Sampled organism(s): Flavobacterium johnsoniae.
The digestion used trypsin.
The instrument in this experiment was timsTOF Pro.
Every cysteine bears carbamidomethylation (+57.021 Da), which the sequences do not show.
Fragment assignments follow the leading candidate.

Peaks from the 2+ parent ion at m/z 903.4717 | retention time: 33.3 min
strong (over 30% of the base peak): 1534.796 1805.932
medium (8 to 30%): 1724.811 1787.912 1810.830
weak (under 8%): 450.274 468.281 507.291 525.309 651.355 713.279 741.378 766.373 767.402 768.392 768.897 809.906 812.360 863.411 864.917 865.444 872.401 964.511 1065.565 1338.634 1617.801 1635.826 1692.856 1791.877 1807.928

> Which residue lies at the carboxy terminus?
The residue is lysine (K).

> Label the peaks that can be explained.
* 450.274 = b5-H2O
* 468.281 = b5
* 507.291 = b6-H2O
* 525.309 = b6
* 651.355 = y6
* 741.378 = b8
* 766.373 = y7
* 809.906 = y16-NH3++
* 865.444 = y8
* 964.511 = y9
* 1065.565 = y10
* 1338.634 = y13
* 1534.796 = y15
* 1617.801 = y16-H2O
* 1635.826 = y16
* 1692.856 = y17
* 1805.932 = parent

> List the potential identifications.
IGTPVGSQ(deam)TVVDANGYVK, probability 95%

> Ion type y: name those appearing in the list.
y6, y7, y8, y9, y10, y13, y15, y16 and y17.